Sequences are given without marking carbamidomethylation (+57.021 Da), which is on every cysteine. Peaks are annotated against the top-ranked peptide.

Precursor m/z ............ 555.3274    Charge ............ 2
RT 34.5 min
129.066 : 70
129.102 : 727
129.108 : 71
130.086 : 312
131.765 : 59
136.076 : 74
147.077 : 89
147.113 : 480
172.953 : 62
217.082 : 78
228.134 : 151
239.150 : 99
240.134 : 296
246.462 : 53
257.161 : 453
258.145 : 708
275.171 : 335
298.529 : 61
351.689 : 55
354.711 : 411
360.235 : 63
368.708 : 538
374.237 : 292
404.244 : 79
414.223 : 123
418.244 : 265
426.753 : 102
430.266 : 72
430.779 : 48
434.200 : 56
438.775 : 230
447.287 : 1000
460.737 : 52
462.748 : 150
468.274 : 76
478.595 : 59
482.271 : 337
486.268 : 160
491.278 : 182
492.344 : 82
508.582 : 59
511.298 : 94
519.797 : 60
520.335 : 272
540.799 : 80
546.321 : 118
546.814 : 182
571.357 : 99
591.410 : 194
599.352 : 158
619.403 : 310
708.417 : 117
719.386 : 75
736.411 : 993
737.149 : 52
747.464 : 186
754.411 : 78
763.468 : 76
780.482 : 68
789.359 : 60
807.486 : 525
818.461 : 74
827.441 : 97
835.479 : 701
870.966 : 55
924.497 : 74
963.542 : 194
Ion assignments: 147.113 (y1 +K), 275.171 (y2 +Q), 374.237 (y3 +V), 511.298 (y4 +H), 780.482 (y6 +RI), 447.287 (y7²⁺ +L), 217.082 (b2 +TD), 486.268 (b4 +LR), 599.352 (b5 +I), 736.411 (b6 +H), 368.708 (b6²⁺), 835.479 (b7 +V), 418.244 (b7²⁺), 963.542 (b8 +Q), 482.271 (b8²⁺), 129.102 (y1-H2O), 130.086 (y1-NH3), 257.161 (y2-H2O), 258.145 (y2-NH3), 438.775 (y7-NH3²⁺), 719.386 (b6-NH3), 571.357 (a5), 708.417 (a6), 807.486 (a7), 546.321 (precursor-H2O²⁺), 546.814 (precursor-NH3²⁺), 228.134 (internal VQ), 520.335 (internal LRIH)
Proposed sequence: TDLRIHVQK, 0.99
Mods: none | Elemental formula: C48H84N16O14 | Calculated monoisotopic mass: 1108.6353 Da | Error: +4.5 ppm | Explained intensity: 71% | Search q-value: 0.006 | Stretches of unproven order: T1-D2

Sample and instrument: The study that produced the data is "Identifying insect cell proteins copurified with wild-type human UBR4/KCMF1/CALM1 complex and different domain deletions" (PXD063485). Biological source: Trichoplusia ni. Sample conditions: strain: High Five cells; material: purified recombinant human UBR4/KCMF1/CALM1 complex with copurified insect proteins; extract: HisTrap affinity and size-exclusion purification. Enzyme: trypsin. MS instrument: Orbitrap Exploris 480 | fragmentation: HCD.